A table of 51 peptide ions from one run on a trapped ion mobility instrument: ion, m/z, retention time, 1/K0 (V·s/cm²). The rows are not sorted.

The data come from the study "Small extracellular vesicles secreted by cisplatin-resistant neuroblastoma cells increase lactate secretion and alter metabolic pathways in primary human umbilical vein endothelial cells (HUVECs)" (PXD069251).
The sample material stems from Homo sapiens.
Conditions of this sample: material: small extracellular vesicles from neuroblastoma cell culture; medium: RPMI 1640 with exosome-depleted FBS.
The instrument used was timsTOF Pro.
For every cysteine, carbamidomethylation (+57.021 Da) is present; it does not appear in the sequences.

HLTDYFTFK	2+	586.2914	32.3	0.899
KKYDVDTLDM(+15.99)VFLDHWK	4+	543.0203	39.0	0.820
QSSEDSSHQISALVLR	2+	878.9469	27.4	1.107
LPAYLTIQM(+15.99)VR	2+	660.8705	35.3	0.971
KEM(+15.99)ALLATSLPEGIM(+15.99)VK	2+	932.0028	35.2	1.163
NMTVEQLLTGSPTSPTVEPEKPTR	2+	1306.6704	37.8	1.317
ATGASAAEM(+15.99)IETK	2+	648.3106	13.8	0.957
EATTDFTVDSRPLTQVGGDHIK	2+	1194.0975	28.4	1.276
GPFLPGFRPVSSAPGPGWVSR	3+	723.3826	41.1	0.880
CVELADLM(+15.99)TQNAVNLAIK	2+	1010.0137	41.7	1.309
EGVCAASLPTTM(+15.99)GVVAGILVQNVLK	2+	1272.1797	55.0	1.341
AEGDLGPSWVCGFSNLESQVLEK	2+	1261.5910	54.4	1.326
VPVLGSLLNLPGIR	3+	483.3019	55.0	0.833
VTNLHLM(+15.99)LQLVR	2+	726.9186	33.7	1.037
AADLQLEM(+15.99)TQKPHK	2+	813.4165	11.4	1.085
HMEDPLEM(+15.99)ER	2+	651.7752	17.2	0.930
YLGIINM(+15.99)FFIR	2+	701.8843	53.5	0.998
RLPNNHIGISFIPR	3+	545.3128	28.0	0.863
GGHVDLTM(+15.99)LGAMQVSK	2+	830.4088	28.8	1.060
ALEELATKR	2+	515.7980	13.2	0.879
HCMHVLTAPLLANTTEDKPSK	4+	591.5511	23.5	0.929
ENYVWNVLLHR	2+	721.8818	41.6	1.011
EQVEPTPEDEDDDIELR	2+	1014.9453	28.7	1.137
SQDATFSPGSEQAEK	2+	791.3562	14.6	1.006
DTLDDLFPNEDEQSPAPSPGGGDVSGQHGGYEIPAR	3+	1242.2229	40.1	1.066
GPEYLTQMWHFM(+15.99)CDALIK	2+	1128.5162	47.1	1.288
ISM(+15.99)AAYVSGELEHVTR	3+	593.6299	28.4	0.892
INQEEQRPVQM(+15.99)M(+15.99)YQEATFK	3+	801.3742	19.3	0.904
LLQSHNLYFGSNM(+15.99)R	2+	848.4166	23.2	1.114
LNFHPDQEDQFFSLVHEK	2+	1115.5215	38.1	1.208
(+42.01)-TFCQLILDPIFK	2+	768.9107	51.5	1.036
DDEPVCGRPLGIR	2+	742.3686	21.3	0.993
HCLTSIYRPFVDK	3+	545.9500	25.2	0.861
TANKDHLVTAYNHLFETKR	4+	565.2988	20.9	0.863
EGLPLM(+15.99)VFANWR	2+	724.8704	50.2	0.989
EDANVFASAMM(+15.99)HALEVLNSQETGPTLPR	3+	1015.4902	50.2	1.068
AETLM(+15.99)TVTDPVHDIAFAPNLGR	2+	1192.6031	42.2	1.282
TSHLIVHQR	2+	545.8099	12.0	0.889
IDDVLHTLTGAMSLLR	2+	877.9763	55.5	1.134
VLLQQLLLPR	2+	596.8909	46.5	0.940
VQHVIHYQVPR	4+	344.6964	13.8	0.710
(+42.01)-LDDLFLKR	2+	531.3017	36.7	0.881
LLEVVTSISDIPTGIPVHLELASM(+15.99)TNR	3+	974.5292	53.6	1.060
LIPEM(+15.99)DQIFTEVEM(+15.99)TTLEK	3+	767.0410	49.1	0.980
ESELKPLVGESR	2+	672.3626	18.0	0.961
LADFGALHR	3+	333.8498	20.5	0.705
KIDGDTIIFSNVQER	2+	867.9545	29.9	1.075
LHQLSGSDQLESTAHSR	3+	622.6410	13.5	0.900
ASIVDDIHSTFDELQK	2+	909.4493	44.1	1.126
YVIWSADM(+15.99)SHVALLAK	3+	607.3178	37.5	0.899
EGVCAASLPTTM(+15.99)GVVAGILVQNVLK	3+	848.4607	55.0	1.092